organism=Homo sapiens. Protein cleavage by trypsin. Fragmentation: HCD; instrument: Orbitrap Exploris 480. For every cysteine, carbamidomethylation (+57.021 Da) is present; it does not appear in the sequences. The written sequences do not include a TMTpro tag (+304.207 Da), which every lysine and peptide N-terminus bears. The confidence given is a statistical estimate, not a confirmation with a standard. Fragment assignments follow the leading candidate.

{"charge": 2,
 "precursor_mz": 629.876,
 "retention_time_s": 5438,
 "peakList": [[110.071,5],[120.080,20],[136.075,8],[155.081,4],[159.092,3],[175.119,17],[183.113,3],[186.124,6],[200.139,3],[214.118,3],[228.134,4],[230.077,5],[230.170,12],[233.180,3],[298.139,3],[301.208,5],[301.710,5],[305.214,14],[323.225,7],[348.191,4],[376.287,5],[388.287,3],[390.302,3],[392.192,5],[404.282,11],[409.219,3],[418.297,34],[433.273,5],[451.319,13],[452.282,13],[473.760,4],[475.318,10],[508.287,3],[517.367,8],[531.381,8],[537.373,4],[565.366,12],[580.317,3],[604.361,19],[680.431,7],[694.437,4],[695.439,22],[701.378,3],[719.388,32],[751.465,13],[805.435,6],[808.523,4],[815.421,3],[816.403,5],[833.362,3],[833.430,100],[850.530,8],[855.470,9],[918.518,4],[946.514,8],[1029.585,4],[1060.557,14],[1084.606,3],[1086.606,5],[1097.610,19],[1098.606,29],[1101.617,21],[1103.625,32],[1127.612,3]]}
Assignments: 175.119 y1 +R; 409.219 y3 +FS; 508.287 y4 +V; 855.470 y7 +LYA; 404.282 b1 +V; 517.367 b2 +L; 680.431 b3 +Y; 751.465 b4 +A; 850.530 b5 +V; 392.192 y3-NH3; 376.287 a1; 120.080 imm(F); 136.075 imm(Y); 305.214 intact tag
ID: VLYAVFSR
Certainty: near certain, 98%
Competing matches: none in contention
Modified residues: only the fixed ones
Molecular formula: C54[13C]7H96N12[15N]2O14
Share of listed intensity explained: 20%
Bonds covered: 6 of 7
Measured neutral mass: 1257.737 Da